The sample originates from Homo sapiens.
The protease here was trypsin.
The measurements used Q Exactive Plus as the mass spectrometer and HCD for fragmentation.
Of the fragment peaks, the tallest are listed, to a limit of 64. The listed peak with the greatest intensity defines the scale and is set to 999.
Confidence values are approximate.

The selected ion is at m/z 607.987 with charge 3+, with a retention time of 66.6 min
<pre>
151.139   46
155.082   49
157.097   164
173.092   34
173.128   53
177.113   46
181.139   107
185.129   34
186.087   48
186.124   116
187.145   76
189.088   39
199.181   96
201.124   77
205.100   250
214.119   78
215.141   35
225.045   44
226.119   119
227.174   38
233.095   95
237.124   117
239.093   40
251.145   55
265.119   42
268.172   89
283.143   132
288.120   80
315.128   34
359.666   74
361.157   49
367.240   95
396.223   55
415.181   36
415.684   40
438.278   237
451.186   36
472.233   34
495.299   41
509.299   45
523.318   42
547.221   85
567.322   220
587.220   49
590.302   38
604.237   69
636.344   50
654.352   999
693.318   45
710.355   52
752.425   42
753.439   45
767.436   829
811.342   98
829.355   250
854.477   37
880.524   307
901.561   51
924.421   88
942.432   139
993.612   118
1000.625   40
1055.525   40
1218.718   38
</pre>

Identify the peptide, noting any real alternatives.
TMQGEGPQLLLSEAVSR[Label:13C(6)]
Match confidence: very high, 99%

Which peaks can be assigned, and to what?
155.082 (internal-GP), 173.128 (internal-LS-CO), 181.139 (y1+), 186.087 (internal-QG), 199.181 (internal-LL-CO), 201.124 (internal-LS), 205.100 (a2+), 226.119 (internal-PQ), 227.174 (internal-LL), 233.095 (b2+), 251.145 (y2-NH3+), 268.172 (y2+), 283.143 (internal-GPQ), 288.120 (internal-SEA), 315.128 (internal-QGE), 361.157 (b3+), 367.240 (y3+), 396.223 (internal-GPQL), 438.278 (y4+), 547.221 (b5+), 567.322 (y5+), 587.220 (b6-NH3+), 604.237 (b6+), 636.344 (y6-H2O+), 654.352 (y6+), 767.436 (y7+), 811.342 (b8-H2O+), 829.355 (b8+), 880.524 (y8+), 924.421 (b9-H2O+), 942.432 (b9+), 993.612 (y9+), 1055.525 (b10+), 1218.718 (y11+)